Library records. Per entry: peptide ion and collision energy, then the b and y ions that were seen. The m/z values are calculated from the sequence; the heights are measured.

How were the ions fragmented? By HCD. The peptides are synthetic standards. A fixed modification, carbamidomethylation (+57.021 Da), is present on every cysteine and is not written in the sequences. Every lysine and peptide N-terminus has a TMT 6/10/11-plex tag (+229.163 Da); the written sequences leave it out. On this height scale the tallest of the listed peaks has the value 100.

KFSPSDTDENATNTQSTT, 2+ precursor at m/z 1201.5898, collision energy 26
```text
436.204: 12 "y_4"
537.251: 10 "y_5"
587.428: 16 "b_1"
651.294: 12 "y_6"
734.497: 9 "b_2"
752.342: 8 "y_7"
790.404: 10 "b_10++"
821.529: 27 "b_3"
823.379: 7 "y_8"
825.922: 32 "b_11++"
876.446: 23 "b_12++"
933.468: 49 "b_13++"
983.992: 53 "b_14++"
1048.021: 100 "b_15++"
1066.465: 11 "y_10"
1091.537: 78 "b_16++"
1120.640: 43 "b_6"
1142.061: 59 "b_17++"
1336.715: 19 "b_8"
1465.757: 10 "b_9"
1650.838: 7 "b_11"
```

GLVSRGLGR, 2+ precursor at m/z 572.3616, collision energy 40
```text
175.119: 100 "y_1"
232.140: 9 "y_2"
287.192: 27 "b_1"
345.224: 5 "y_3"
371.742: 18 "b_5++"
400.276: 44 "b_2"
402.246: 37 "y_4"
456.795: 4 "b_7++"
485.306: 36 "b_8++"
499.344: 41 "b_3"
558.347: 6 "y_5"
586.376: 20 "b_4"
645.379: 7 "y_6"
742.477: 7 "b_5"
744.448: 5 "y_7"
799.499: 5 "b_6"
857.532: 4 "y_8"
```

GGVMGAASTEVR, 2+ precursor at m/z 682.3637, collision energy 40
```text
175.119: 81 "y_1"
274.187: 100 "y_2"
287.192: 14 "b_1"
344.213: 29 "b_2"
403.230: 5 "y_3"
443.282: 33 "b_3"
504.278: 4 "y_4"
574.322: 16 "b_4"
591.310: 3 "y_5"
631.344: 32 "b_5"
662.347: 4 "y_6"
702.381: 35 "b_6"
733.384: 3 "y_7"
773.418: 20 "b_7"
790.405: 10 "y_8"
860.450: 11 "b_8"
921.446: 10 "y_9"
961.497: 4 "b_9"
1020.514: 3 "y_10"
1077.536: 4 "y_11"
1090.540: 9 "b_10"
```

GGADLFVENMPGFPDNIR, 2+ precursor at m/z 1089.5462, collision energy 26
```text
175.119: 15 "y_1"
402.246: 63 "y_3"
415.250: 6 "b_3"
530.277: 100 "b_4"
614.326: 36 "y_5"
643.361: 23 "b_5"
790.430: 24 "b_6"
889.498: 24 "b_7"
915.468: 61 "y_8"
1018.541: 22 "b_8"
1046.509: 11 "y_9"
1132.584: 20 "b_9"
1160.552: 16 "y_10"
1263.624: 35 "b_10"
1289.594: 19 "y_11"
1388.663: 13 "y_12"
1564.767: 8 "b_13"
1648.815: 15 "y_14"
1776.846: 10 "b_15"
```

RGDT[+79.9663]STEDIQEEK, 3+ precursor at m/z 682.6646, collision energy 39
```text
193.639: 3 "b_1++"
222.150: 3 "b_2++"
279.664: 72 "b_3++"
370.171: 10 "b_4++"
376.276: 90 "y_1"
386.271: 10 "b_1"
505.318: 83 "y_2"
558.320: 15 "b_3"
586.245: 69 "b_8++"
634.361: 100 "y_3"
706.816: 3 "b_10++"
762.419: 68 "y_4"
875.504: 26 "y_5"
990.531: 13 "y_6"
1119.573: 5 "y_7"
1171.483: 5 "b_8"
1307.653: 4 "y_9"
```

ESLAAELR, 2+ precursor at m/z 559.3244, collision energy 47
```text
175.119: 100 "y_1"
288.203: 88 "y_2"
359.213: 29 "b_1"
417.246: 3 "y_3"
446.245: 42 "b_2"
488.283: 4 "y_4"
559.320: 59 "y_5"
630.366: 62 "b_4"
672.404: 3 "y_6"
701.403: 29 "b_5"
759.436: 12 "y_7"
830.446: 10 "b_6"
```

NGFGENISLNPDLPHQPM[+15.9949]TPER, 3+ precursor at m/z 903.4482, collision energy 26
```text
175.119: 16 "y_1"
344.213: 7 "b_1"
401.214: 16 "y_3"
502.262: 9 "y_4"
506.237: 22 "y_8++"
548.303: 15 "b_3"
554.764: 76 "y_9++"
611.306: 24 "y_10++"
717.346: 42 "y_12++"
734.367: 22 "b_5"
746.350: 100 "y_6"
774.367: 7 "y_13++"
830.909: 7 "y_14++"
848.410: 53 "b_6"
874.409: 42 "y_7"
917.968: 18 "b_15++"
961.494: 36 "b_7"
981.997: 22 "b_16++"
1030.524: 11 "b_17++"
1048.526: 27 "b_8"
1108.520: 51 "y_9"
1161.610: 22 "b_9"
1221.604: 11 "y_10"
1275.653: 33 "b_10"
1433.684: 13 "y_12"
1487.733: 11 "b_12"
1600.817: 11 "b_13"
```

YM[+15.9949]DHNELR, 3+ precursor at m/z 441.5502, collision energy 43
```text
175.119: 91 "y_1"
288.203: 100 "y_2"
334.677: 21 "y_5++"
393.234: 65 "b_1"
396.681: 4 "b_4++"
417.246: 31 "y_3"
453.702: 4 "b_5++"
531.289: 74 "y_4"
540.269: 5 "b_2"
655.296: 8 "b_3"
668.347: 12 "y_5"
783.374: 2 "y_6"
```

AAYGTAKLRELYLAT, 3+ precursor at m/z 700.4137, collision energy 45
```text
120.066: 50 "y_1"
191.103: 19 "y_2"
301.207: 100 "b_1"
372.244: 82 "b_2"
535.308: 31 "b_3"
561.340: 72 "b_7++"
592.329: 30 "b_4"
617.882: 23 "b_8++"
693.377: 21 "b_5"
695.932: 5 "b_9++"
760.453: 16 "b_10++"
764.414: 16 "b_6"
782.967: 2 "y_12++"
816.995: 9 "b_11++"
864.498: 5 "y_13++"
865.478: 4 "y_7"
898.527: 6 "b_12++"
978.562: 3 "y_8"
1234.756: 3 "b_8"
1564.926: 3 "y_12"
```

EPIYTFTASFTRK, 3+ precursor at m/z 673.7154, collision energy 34
```text
266.692: 1 "y_2++"
317.216: 1 "y_3++"
359.213: 87 "b_1"
376.276: 16 "y_1"
390.750: 2 "y_4++"
434.266: 2 "y_5++"
456.266: 3 "b_2"
469.785: 3 "y_6++"
520.309: 3 "y_7++"
569.350: 14 "b_3"
593.843: 5 "y_8++"
633.424: 1 "y_3"
644.367: 10 "y_9++"
725.898: 16 "y_10++"
732.413: 12 "b_4"
780.493: 2 "y_4"
782.440: 5 "y_11++"
822.435: 8 "b_12++"
830.967: 100 "y_12++"
833.461: 12 "b_5"
867.525: 3 "y_5"
938.562: 3 "y_6"
980.529: 3 "b_6"
1039.610: 4 "y_7"
1081.577: 2 "b_7"
1186.678: 2 "y_8"
1287.726: 2 "y_9"
1450.789: 2 "y_10"
```

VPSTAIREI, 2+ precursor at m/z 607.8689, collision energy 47
```text
132.102: 4 "y_1"
329.239: 100 "b_1"
417.246: 17 "y_3"
477.800: 2 "b_7++"
513.323: 10 "b_3"
530.330: 9 "y_4"
542.322: 2 "b_8++"
601.367: 6 "y_5"
614.371: 35 "b_4"
685.408: 35 "b_5"
702.414: 6 "y_6"
789.446: 9 "y_7"
798.492: 6 "b_6"
886.499: 56 "y_8"
```